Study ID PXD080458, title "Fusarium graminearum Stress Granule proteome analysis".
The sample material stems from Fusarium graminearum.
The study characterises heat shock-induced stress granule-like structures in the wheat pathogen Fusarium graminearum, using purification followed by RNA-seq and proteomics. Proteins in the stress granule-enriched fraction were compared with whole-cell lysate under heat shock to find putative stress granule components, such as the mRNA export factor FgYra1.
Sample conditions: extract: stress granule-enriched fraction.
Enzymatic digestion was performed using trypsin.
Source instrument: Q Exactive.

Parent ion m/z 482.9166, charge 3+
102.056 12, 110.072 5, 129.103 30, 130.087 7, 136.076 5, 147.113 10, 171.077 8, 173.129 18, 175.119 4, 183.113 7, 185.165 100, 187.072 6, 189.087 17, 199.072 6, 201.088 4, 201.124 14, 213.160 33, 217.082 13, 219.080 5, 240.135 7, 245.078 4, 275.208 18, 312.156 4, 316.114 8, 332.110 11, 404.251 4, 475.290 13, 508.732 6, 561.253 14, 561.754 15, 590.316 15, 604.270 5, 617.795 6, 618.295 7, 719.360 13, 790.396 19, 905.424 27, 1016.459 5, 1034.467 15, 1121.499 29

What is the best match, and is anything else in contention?
IVLSEDAEDAEKK
Conf.: 99%

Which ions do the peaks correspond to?
a2: 185.17
b2: 213.16
y1-18: 129.10
y10: 1121.50
y8: 905.42
y7: 790.40
y2: 275.21
LS-28 internal: 173.13
SE-28 internal: 189.09
y5: 590.32
y9: 1034.47
y10(2+)+i: 561.75
LS internal: 201.12
y10(2+): 561.25
y6: 719.36
SE internal: 217.08
y4: 475.29
imm(E): 102.06
SED internal: 332.11
y1: 147.11
EDA internal: 316.11
LS-18 internal: 183.11
y11(2+)+i: 618.30
y1-17: 130.09
y9-18(2+): 508.73
DA internal: 187.07
y11(2+): 617.80
SE-18 internal: 199.07
y9-18: 1016.46
y3: 404.25
AE internal: 201.09
ED internal: 245.08

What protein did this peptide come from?
Large ribosomal subunit protein mL67 (MDCFG202_LOCUS475887, A0A2H3HAZ9, Gibberella zeae), residues 191 to 203; the same sequence is also encoded elsewhere (other genes: 1).

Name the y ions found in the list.
y1, y2, y3, y4, y5, y6, y7, y8, y9, y10 and y11.